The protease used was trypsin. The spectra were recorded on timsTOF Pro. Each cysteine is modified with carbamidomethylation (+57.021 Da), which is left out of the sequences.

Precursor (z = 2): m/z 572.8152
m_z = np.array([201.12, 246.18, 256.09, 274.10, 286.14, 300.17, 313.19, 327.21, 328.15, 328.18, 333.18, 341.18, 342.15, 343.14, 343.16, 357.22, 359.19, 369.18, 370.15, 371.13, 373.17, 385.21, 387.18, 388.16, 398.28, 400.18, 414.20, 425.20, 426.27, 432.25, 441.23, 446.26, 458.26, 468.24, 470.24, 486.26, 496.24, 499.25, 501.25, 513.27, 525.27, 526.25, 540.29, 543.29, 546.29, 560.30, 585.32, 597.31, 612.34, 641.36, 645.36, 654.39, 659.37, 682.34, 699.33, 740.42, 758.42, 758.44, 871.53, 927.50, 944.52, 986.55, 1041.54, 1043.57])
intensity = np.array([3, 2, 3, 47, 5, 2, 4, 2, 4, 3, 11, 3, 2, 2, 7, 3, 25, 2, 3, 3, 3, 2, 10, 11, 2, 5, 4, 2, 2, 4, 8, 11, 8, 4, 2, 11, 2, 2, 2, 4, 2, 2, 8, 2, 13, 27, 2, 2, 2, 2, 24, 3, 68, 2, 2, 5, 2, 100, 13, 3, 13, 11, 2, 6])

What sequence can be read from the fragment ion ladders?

For the precursor at m/z 572.8152 in charge state 2+, the neutral mass is 1143.616 Da.

y ladder, starting at 19.018 for water plus a proton, read from the C-terminus:
y? 333.18: +314.16 = a gap consistent with K + W
y? 446.26: +113.08 = L/I
y? 560.30: +114.04 = N
y? 659.37: +99.07 = V
y? 758.44: +99.07 = V
y? 871.53: +113.09 = L/I
y? 986.55: +115.02 = D
y? 1043.57: +57.02 = G
MH+ minus the last y ion: 101.05 = T

b ladder from the N-terminus, baseline proton = 1.007:
b? 274.10: +273.09 = a gap consistent with S + W
b? 387.18: +113.08 = L/I
b? 486.26: +99.08 = V
b? 585.32: +99.06 = V

Combined: TGDLVVNL<314.16>. These steps give only the mass of each gap. L stands for leucine or isoleucine, which have the same mass.

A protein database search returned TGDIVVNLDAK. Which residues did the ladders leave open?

- DAK: calculated 314.159, observed 314.16
Calculated mass 1143.614 Da; observed 1143.616 Da.

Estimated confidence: 99%
Ion assignments: y3 = 333.18, y4 = 446.26, y5 = 560.30, y6 = 659.37, y7 = 758.44, y8 = 871.53, y9 = 986.55, y10 = 1043.57, b3 = 274.10, b4 = 387.18, b5 = 486.26, b6 = 585.32, y2-NH3 = 201.12, y6-H2O = 641.36, y7-H2O = 740.42, b3-H2O = 256.09, b4-H2O = 369.18, b5-H2O = 468.24, b7-NH3 = 682.34, a4 = 359.19, a5 = 458.26, GDI internal = 286.14, VVN internal = 313.19, VNL internal = 327.21, NLD internal = 343.16, GDIV internal = 385.21, NLDA internal = 414.20, IVVN internal = 426.27